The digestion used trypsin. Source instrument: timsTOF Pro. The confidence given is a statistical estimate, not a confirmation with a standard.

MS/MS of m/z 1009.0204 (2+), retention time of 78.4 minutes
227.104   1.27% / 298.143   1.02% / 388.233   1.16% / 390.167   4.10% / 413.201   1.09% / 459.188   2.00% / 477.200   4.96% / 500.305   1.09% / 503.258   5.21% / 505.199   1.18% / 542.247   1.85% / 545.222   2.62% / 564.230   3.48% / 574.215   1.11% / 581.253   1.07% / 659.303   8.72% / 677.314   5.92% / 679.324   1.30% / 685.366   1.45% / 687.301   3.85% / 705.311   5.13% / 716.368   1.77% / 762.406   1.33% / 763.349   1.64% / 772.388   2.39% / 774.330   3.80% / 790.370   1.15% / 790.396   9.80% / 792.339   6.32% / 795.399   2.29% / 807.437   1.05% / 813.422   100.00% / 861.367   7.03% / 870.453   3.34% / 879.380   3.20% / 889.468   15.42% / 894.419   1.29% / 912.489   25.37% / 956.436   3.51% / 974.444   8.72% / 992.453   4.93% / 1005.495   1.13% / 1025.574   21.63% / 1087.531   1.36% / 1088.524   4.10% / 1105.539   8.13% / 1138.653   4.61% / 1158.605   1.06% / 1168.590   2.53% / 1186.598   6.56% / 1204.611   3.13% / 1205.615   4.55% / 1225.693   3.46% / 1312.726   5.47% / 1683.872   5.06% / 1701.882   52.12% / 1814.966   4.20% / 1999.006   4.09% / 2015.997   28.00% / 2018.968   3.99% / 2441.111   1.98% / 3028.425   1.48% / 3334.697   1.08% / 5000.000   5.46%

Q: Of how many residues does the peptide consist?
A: Number of residues: 18.

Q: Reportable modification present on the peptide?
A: Modifications to report: none.

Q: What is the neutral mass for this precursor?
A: 2016.026 Da, calculated as (m/z − 1.00728) × 2.

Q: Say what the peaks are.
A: 227.104 -> internal PE, 298.143 -> b3-18, 388.233 -> y3, 390.167 -> internal PEY, 413.201 -> b4, 477.200 -> internal PEYS, 503.258 -> y4, 542.247 -> b5, 564.230 -> internal PEYSS, 677.314 -> a6, 687.301 -> b6-18, 705.311 -> b6, 716.368 -> y6, 774.330 -> b7-18, 792.339 -> b7, 813.422 -> y7, 861.367 -> b8-18, 879.380 -> b8, 912.489 -> y8, 974.444 -> b9-18, 992.453 -> b9, 1025.574 -> y9, 1087.531 -> b10-18, 1105.539 -> b10, 1138.653 -> y10, 1186.598 -> b11-18, 1204.611 -> b11, 1205.615 -> b11+i, 1225.693 -> y11, 1312.726 -> y12, 1683.872 -> y15-18, 1701.882 -> y15, 1814.966 -> y16

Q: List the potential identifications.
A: DSIPEYSSILVPNVDNVR [0.99]

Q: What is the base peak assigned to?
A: It is y7 at m/z 813.422: the last 7 residues (PNVDNVR), charge 1+.